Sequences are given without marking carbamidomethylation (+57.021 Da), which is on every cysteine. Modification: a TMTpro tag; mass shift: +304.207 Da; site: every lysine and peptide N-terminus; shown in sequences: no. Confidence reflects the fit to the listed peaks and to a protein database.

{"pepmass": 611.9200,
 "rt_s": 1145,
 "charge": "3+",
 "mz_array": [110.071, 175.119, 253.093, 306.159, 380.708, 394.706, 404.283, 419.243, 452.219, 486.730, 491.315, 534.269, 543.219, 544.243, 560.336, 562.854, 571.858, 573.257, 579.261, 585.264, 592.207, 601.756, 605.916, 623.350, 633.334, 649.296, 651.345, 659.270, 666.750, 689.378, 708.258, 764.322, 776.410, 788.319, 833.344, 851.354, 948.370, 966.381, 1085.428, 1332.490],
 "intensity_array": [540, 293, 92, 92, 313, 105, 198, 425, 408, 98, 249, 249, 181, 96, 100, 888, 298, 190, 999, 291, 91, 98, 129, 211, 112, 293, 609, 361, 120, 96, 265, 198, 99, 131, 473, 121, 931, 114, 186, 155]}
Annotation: imm. H = 110.071, y_1 = 175.119, internal HD = 253.093, y_2 = 306.159, b_4(2+) = 394.706, b_1 = 404.283, y_3 = 419.243, b_5(2+) = 452.219, b_6-H3PO4(2+) = 486.730, b_2 = 491.315, y_4 = 534.269, y_9-H3PO4(2+) = 543.219, b_7-H3PO4(2+) = 544.243, precursor-H3PO4(3+) = 579.261, y_9(2+) = 592.207, b_8-H3PO4(2+) = 601.756, precursor-H2O(3+) = 605.916, a_3 = 623.350, b_3-H2O = 633.334, y_5 = 649.296, b_3 = 651.345, b_9-H3PO4(2+) = 659.270, y_11-H3PO4(2+) = 666.750, b_9(2+) = 708.258, y_6 = 764.322, y_7-H3PO4 = 833.344, y_8-H3PO4 = 948.370, y_9-H3PO4 = 1085.428, y_11-H3PO4 = 1332.490
Proposed peptide: VSCHDS[+79.9663]DDDIMR (high)
Mods: phosphorylation on S6; Calculated monoisotopic mass: 1832.7395 Da; Explained intensity: 76%; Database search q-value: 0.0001; Protein: Nucleolar protein 8 (NOL8, Q76FK4); Protein's organism: Homo sapiens; Observed mass: 1832.738 Da

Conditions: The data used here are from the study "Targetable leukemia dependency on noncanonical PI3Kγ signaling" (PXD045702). The specimen is from Homo sapiens. Urea lysis, reduction/alkylation, LysC/trypsin digestion, TMTpro-18plex labelling, Fe-NTA phosphopeptide enrichment (mini-phos), StageTip desalting; nanoLC on Accucore C18 column, Orbitrap Fusion Lumos with FAIMSpro, high-resolution MS2. Conditions of this sample: extract: phosphopeptide enrichment (Fe-NTA). The protease used was trypsin. Run on Orbitrap Fusion Lumos, fragmented with HCD.